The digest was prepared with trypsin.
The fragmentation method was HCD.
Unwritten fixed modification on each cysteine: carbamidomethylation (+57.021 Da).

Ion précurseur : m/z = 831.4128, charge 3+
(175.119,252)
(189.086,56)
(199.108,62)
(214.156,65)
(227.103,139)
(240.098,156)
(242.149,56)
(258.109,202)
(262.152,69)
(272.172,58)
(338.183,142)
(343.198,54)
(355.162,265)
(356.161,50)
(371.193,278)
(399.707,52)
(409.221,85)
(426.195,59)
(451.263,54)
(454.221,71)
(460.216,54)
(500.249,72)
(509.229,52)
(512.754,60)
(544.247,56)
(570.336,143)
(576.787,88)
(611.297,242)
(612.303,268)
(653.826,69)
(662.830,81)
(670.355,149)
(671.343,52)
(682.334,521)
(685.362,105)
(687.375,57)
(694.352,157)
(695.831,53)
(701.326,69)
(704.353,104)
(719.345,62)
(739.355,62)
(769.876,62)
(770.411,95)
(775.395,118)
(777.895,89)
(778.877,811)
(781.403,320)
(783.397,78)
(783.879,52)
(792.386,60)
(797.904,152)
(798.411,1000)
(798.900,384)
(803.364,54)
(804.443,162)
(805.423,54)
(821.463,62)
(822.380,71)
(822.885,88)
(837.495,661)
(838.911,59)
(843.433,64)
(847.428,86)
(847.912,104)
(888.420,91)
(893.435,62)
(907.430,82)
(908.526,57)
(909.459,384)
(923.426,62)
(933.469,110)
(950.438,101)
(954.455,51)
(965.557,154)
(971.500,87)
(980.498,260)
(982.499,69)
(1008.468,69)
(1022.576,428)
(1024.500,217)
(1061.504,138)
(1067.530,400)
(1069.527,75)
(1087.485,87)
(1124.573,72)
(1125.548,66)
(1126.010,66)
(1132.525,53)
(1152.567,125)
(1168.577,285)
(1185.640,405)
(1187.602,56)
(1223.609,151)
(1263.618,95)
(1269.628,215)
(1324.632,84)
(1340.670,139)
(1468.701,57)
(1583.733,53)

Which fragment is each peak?
y(1)	175.119
y(2)	338.183
y(3)	451.263
y(4)	611.297
y(5)	682.334
y(6)	781.403
y(7)	909.459
y(8)	980.498
y(9)	1067.530
y(10)	1168.577
y(11)	1269.628
y(12)	1340.670
y(15)++	847.912
b(5)	670.355
b(6)	798.411
b(6)++	399.707
b(8)	1024.500
b(8)++	512.754
b(9)	1152.567
b(9)++	576.787
b(10)	1223.609
b(10)++	612.303
b(11)	1324.632
b(11)++	662.830
b(14)++	792.386
y(15)-H2O++	838.911
b(3)-H2O	409.221
b(11)-H2O++	653.826
b(12)-H2O++	704.353
b(14)-NH3++	783.879
b(19)-NH3++	1069.527
a(6)	770.411
a(9)	1124.573
int(TS)	189.086
int(PE-CO)	199.108
int(PE)	227.103
int(EQ-H2O)	240.098
int(EQ)	258.109
int(QPE)	355.162
int(PEQA)	426.195

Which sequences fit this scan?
{"[Acetyl]-VREDKQPEQATTSAQVACLYR": 0.95}

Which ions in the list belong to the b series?
b5, b6, b8, b9, b10, b11 and b14.

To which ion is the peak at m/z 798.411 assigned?
The peak at m/z 798.411 is the ion b(6), which here means the first 6 residues (VREDKQ), charge 1+.